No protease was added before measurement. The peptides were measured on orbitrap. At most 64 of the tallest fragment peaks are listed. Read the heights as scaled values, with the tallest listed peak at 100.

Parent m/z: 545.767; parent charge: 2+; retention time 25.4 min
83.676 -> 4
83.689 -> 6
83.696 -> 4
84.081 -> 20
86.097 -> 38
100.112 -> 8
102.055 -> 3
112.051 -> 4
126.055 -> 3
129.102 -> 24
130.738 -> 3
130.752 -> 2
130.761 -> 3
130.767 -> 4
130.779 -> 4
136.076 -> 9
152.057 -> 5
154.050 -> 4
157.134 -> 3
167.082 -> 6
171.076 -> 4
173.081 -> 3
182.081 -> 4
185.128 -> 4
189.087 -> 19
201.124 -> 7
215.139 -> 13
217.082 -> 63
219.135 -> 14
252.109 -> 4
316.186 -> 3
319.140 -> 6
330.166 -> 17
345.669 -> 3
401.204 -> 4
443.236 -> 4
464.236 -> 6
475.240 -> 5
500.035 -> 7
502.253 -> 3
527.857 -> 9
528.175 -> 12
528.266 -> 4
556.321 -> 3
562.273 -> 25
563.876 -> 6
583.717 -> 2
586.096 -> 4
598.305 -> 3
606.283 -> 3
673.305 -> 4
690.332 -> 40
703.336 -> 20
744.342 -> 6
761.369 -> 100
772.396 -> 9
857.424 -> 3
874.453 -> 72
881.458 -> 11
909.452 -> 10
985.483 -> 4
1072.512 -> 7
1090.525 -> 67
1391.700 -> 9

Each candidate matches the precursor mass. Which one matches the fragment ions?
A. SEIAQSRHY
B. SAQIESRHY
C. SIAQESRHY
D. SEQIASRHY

A - SEIAQSRHY.

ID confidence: very strong, 99%
Fragment annotation: 86.097 imm(L/I), 102.055 imm(E), 136.076 imm(Y), 157.134 IA-CO internal, 182.081 y1, 185.128 IA internal, 189.087 a2, 217.082 b2, 319.140 y2, 330.166 b3, 345.669 y5^2, 401.204 b4, 443.236 AQSR internal, 475.240 y3, 502.253 y8^2, 562.273 y4, 673.305 y5-NH3, 690.332 y5, 744.342 y6-NH3, 761.369 y6, 772.396 b7, 857.424 y7-NH3, 874.453 y7, 881.458 a8, 909.452 b8, 985.483 y8-H2O, 1090.525 precursor